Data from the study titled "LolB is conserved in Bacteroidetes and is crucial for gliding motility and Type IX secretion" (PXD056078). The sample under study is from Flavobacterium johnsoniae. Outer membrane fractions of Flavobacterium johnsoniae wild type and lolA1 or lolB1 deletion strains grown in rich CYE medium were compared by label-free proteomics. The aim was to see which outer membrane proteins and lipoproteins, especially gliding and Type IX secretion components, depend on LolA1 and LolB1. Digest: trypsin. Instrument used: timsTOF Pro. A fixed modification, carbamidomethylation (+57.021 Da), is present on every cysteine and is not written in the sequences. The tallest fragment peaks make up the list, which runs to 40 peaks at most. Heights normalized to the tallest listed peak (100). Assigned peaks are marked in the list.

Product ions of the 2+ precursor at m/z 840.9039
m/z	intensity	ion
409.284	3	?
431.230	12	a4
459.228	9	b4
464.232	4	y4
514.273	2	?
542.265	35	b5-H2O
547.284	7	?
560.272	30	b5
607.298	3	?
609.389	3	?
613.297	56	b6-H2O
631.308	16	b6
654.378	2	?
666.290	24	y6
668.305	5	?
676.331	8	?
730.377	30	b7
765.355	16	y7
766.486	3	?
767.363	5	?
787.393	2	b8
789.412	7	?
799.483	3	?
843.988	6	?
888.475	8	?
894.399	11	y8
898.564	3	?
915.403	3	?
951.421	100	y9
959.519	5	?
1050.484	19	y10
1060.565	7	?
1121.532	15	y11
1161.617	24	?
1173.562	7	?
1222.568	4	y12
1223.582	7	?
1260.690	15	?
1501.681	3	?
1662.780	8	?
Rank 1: [Gln->pyro-Glu]-QSFITAVGEVSDAMSR, probability 99%
Modifications: cyclisation to pyroglutamate on the N-terminus
Molecular formula: C71H113N19O26S
Explained intensity: 73%
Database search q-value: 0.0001
Protein match: Efflux transporter, outer membrane factor (OMF) lipoprotein, NodT family (SAMN05444388_104360, A0A1M5MYZ2)
Protein positions: 378-393
Organism: Flavobacterium johnsoniae
Neutral mass: 1679.793 Da
Stretches of unproven order: Q1-I4, S11-D12, A13-R16